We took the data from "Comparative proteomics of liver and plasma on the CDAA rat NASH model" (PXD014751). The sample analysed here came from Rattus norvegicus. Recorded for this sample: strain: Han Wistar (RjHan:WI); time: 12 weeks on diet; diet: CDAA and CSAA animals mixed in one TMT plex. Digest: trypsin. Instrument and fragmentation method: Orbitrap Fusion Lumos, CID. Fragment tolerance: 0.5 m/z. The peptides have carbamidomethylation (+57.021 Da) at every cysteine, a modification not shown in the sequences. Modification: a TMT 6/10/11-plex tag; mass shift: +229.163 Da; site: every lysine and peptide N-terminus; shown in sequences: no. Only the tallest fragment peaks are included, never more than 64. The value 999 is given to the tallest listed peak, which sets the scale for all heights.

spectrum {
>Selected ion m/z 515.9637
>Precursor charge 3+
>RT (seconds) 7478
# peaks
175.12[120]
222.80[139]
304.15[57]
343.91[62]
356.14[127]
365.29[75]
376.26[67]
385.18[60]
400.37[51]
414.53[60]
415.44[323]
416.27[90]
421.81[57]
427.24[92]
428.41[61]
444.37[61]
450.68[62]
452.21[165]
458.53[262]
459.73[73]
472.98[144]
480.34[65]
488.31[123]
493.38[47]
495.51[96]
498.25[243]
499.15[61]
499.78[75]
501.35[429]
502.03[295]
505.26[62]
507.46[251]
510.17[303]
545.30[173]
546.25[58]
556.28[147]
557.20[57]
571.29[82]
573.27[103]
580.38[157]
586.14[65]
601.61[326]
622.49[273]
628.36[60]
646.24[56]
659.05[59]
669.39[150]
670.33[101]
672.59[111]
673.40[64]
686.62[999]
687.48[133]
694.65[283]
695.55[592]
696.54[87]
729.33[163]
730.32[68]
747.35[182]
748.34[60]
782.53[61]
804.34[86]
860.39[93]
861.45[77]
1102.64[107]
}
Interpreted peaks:
  175.12 y1
  444.37 y3
  222.80 y3++
  573.27 y4
  343.91 y5++
  400.37 y6++
  450.68 y7++
  501.35 y8++
  601.61 y10++
  545.30 b3
  646.24 b4
  747.35 b5
  860.39 b6
  1102.64 b8
  427.24 y3-NH3
  556.28 y4-NH3
  669.39 y5-NH3
  782.53 y6-NH3
  628.36 b4-H2O
  729.33 b5-H2O
  365.29 b5-H2O++
  421.81 b6-H2O++
  686.62 b10++ or y5
  510.17 precursor-H2O+++
  546.25 b3 M+1
  557.20 y4-NH3 M+1
  730.32 b5-H2O M+1
  748.34 b5 M+1
Best hit: DAETTLLELRR
Probability: 99%
PTMs: only the fixed ones
Formula: C63[13C]4H117N18[15N]O22
Theoretical neutral mass: 1544.8725 Da
Precursor error: -2.1 ppm
Cleavages seen: 8 of 10
Stretches of unproven order: A2-E3, L9-R10